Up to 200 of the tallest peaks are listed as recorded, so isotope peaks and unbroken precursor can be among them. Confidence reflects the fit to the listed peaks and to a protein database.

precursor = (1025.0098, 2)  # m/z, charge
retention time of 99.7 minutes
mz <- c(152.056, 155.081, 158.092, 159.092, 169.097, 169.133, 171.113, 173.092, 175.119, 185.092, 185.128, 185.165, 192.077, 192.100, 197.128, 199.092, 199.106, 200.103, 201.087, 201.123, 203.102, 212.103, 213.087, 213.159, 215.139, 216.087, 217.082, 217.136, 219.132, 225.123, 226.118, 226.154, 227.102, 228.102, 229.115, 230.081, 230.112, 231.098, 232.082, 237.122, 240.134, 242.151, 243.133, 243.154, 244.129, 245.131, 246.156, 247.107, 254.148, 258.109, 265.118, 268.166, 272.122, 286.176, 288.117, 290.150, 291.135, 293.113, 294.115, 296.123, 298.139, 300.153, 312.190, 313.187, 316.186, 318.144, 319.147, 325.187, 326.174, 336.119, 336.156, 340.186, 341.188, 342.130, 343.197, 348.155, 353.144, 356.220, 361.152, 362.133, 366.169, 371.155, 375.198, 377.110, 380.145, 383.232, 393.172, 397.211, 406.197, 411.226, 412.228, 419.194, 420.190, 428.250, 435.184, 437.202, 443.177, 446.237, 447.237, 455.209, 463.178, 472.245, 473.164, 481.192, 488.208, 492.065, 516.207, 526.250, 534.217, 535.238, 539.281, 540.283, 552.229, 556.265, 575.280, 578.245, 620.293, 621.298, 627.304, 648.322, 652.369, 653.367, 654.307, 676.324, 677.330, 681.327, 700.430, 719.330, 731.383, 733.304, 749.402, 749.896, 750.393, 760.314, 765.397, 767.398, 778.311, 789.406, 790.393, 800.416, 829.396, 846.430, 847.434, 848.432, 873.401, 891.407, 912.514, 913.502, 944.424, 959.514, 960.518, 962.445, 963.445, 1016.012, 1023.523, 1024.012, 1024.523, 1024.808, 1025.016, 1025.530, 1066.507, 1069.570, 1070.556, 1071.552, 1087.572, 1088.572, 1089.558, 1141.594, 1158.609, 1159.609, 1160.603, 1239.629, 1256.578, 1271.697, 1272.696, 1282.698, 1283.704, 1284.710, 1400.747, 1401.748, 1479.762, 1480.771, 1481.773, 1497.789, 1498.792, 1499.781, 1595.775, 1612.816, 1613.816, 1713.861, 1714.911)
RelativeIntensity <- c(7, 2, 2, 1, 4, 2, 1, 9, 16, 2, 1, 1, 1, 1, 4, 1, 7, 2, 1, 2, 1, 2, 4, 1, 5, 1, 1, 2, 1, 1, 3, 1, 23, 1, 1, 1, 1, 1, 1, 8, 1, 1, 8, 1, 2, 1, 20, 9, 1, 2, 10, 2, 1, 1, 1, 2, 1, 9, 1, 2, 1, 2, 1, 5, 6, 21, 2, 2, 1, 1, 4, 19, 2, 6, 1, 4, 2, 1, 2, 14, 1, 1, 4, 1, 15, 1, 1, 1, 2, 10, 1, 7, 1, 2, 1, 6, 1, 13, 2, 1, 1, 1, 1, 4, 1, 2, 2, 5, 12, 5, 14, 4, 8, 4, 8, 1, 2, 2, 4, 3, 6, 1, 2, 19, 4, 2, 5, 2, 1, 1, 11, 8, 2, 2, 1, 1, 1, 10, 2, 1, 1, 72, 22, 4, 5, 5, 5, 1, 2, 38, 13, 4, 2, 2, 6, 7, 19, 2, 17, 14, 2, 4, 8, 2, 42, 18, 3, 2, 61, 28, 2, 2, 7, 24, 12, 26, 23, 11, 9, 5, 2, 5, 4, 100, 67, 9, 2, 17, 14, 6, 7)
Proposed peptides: {"ATYTDPELAQIGLTEAEAR": "99%"}
Modifications: none
Chemical formula: C88H141N23O33
Precursor error: -0.6 ppm
Matched intensity: 75%
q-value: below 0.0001
Protein's organism: Ruegeria pomeroyi
Annotation:
mz,ion
175.119,y1
246.156,y2
375.198,y3
446.237,y4
575.280,y5
676.324,y6
789.406,y7
846.430,y8
959.514,y9
1087.572,y10
1158.609,y11
1271.697,y12
1400.747,y13
1497.789,y14
749.402,y14^2
1612.816,y15
1713.861,y16
173.092,b2
336.156,b3
437.202,b4
552.229,b5
891.407,b8
962.445,b9
158.092,y1-NH3
829.396,y8-NH3
1069.570,y10-H2O
1070.556,y10-NH3
1480.771,y14-NH3
1595.775,y15-NH3
155.081,b2-H2O
318.144,b3-H2O
419.194,b4-H2O
534.217,b5-H2O
760.314,b7-H2O
873.401,b8-H2O
1016.012,prec-H2O^2
171.113,int IG
185.092,int DP-CO
185.128,int LA
197.128,int LT-H2O
199.106,int PE-CO
200.103,int AQ
201.087,int EA
203.102,int TE-CO
213.087,int DP
215.139,int LT
217.082,int TD
225.123,int EL-H2O
227.102,int PE
231.098,int TE
237.122,int TY-CO
242.151,int QI
243.133,int EL
247.107,int TY-H2O
265.118,int TY
272.122,int AEA
313.187,int LAQ
340.186,int PEL
342.130,int DPE
362.133,int YTD-H2O
380.145,int YTD
411.226,int PELA
443.177,int TDPE
455.209,int DPEL
481.192,int TYTD
539.281,int PELAQ
652.369,int PELAQI
319.147,b3-H2O+i
341.188,int PEL+i
412.228,int PELA+i
447.237,y4+i
540.283,int PELAQ+i
653.367,int PELAQI+i
677.330,y6+i
847.434,y8+i
848.432,y8+2i
960.518,y9+i
963.445,b9+i
1071.552,y10-NH3+i
1088.572,y10+i
1159.609,y11+i
1160.603,y11+2i
1272.696,y12+i
1401.748,y13+i
1481.773,y14-NH3+i
1498.792,y14+i
1613.816,y15+i

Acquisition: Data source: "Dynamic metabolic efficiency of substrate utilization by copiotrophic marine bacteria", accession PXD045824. Species in the dataset: Alteromonas macleodii and Ruegeria pomeroyi DSS-3. Sample conditions: strain: DSS-3; material: cells; medium: glucose + acetate. Digestion: trypsin. Measurements were performed with Orbitrap Fusion as the instrument.